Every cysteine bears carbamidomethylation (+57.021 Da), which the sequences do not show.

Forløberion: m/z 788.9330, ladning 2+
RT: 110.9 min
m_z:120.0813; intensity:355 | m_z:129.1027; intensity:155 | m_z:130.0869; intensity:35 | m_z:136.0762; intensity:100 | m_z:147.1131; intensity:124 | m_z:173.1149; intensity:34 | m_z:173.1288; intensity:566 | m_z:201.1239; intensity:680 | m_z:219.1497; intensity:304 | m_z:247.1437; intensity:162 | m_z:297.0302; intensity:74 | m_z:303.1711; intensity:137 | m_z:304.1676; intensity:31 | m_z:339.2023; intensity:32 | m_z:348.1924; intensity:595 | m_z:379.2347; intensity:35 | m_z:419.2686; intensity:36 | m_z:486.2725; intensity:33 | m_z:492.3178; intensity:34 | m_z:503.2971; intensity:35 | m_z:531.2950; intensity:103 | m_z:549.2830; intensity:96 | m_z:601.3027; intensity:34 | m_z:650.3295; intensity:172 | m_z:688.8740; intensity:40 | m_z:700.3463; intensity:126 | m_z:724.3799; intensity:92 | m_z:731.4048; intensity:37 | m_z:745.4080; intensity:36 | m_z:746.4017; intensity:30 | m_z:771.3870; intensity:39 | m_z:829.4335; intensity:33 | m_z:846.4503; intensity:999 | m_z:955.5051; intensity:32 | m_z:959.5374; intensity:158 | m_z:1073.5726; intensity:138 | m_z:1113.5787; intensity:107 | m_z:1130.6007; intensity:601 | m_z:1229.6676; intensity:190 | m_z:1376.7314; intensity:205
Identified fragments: 120.0813: Imm-F, 129.1027: y1-H2O, 130.0869: y1-NH3, 147.1131: y1, 173.1288: a2, 201.1239: b2, 219.1497: VF-CO internal, 247.1437: VF internal, 304.1676: FVG internal, 348.1924: b3, 486.2725: b5-H2O, 549.2830: y4, 601.3027: b6-NH3, 650.3295: y5, 688.8740: y12++, 700.3463: PVTCNK internal, 731.4048: b7, 829.4335: y7-NH3, 846.4503: y7, 959.5374: y8, 1073.5726: y9, 1113.5787: y10-NH3, 1130.6007: y10, 1229.6676: y11, 1376.7314: y12
Candidate: TVFVGNLPVTCNKK (99%)
Modified residues: only the fixed ones
Formula: C70H117N19O20S
Calculated mass: 1575.8443 Da
Share of listed intensity explained: 88%
Backbone bonds with an ion: 9 of 13
Source protein: RNA-binding protein 34 (RBM34, P42696)
Location: 186-199
Order taken from the database: T1-V2, P8-V9, C11-K13

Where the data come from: The biological material was derived from Homo sapiens. Cleavage enzyme: trypsin. Fragmentation: HCD.